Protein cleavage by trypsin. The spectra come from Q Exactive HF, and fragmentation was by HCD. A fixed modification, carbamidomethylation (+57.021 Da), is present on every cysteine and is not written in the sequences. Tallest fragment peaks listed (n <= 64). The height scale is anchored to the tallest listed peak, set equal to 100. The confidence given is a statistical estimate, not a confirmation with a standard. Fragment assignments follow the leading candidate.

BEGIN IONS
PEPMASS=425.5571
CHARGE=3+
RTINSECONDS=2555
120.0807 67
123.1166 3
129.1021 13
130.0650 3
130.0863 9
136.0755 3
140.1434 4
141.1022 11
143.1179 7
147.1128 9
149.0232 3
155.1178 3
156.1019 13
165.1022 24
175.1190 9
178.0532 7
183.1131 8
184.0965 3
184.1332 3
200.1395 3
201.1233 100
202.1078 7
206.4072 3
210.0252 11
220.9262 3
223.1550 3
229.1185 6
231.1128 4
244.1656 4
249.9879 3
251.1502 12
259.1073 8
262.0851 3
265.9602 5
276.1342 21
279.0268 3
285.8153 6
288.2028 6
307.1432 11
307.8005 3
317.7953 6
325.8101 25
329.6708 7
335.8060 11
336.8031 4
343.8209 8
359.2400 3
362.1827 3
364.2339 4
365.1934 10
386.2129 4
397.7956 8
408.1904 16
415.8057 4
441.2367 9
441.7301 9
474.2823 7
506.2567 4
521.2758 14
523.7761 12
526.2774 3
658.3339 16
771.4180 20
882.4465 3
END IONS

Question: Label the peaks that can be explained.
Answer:
  120.0807 immonium F
  129.1021 y1-H2O
  130.0863 y1-NH3
  147.1128 y1
  201.1233 a2
  223.1550 int LH-CO
  229.1185 b2
  251.1502 int LH
  262.0851 int TC
  276.1342 int FQ
  307.1432 y2
  329.6708 y5 2+
  364.2339 int LHL
  386.2129 y6 2+
  408.1904 y3
  441.2367 y7-H2O 2+
  441.7301 y7-NH3 2+
  521.2758 y4
  523.7761 y8 2+
  526.2774 int FQLH
  658.3339 y5
  771.4180 y6
  882.4465 y7-NH3

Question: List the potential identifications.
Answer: {"DIFQLHLTCK": "high, 99%"}